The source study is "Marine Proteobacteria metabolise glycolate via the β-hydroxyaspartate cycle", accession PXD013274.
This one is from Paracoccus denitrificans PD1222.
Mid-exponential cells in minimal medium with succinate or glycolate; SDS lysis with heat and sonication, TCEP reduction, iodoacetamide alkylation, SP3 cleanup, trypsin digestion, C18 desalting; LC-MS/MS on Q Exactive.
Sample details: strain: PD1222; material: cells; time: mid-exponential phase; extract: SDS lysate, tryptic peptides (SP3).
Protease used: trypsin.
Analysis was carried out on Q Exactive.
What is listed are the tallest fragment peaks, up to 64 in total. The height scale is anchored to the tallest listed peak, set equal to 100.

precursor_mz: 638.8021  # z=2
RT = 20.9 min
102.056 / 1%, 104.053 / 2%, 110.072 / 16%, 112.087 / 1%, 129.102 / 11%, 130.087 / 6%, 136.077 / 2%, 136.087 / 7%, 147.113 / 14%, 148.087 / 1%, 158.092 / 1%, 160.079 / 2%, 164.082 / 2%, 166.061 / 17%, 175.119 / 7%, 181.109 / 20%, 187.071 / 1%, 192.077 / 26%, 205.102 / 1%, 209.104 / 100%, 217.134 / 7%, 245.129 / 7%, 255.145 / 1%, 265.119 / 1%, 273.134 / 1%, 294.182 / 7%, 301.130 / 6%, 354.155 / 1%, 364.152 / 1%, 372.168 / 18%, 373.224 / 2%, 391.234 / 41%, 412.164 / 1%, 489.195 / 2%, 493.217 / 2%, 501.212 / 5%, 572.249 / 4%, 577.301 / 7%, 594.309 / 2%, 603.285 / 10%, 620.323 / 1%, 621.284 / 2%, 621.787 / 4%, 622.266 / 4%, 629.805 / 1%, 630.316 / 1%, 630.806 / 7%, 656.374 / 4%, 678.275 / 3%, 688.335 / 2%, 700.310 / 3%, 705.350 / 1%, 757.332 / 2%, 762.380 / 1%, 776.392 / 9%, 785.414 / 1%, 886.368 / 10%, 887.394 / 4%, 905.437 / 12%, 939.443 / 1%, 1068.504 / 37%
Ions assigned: 147.113 [y1 +K], 294.182 [y2 +F], 391.234 [y3 +P], 577.301 [y5 +GE], 705.350 [y6 +Q], 776.392 [y7 +A], 905.437 [y8 +E], 1068.504 [y9 +Y], 603.285 [y10++ +H], 209.104 [b2 +AH], 372.168 [b3 +Y], 501.212 [b4 +E], 572.249 [b5 +A], 700.310 [b6 +Q], 757.332 [b7 +G], 886.368 [b8 +E], 129.102 [y1-H2O], 130.087 [y1-NH3], 373.224 [y3-H2O], 688.335 [y6-NH3], 354.155 [b3-H2O], 181.109 [a2], 629.805 [precursor-H2O++], 187.071 [int. GE], 217.134 [int. PF-CO], 245.129 [int. PF], 273.134 [int. HY-CO], 301.130 [int. HY], 364.152 [int. YEA], 102.056 [imm(E)], 110.072 [imm(H)], 136.077 [imm(Y)]
Plausible peptides:
  AHYEAQGEPFK (almost certain)
PTMs: none
Monoisotopic mass: 1275.5884 Da
Mass error: +1.0 ppm
Explained intensity: 77%
Protein match: Threonine--tRNA ligase (thrS, A1B0M2)
Protein positions: 149-159
Organism: Paracoccus denitrificans
Neutral mass: 1275.590 Da
Stretches of unproven order: none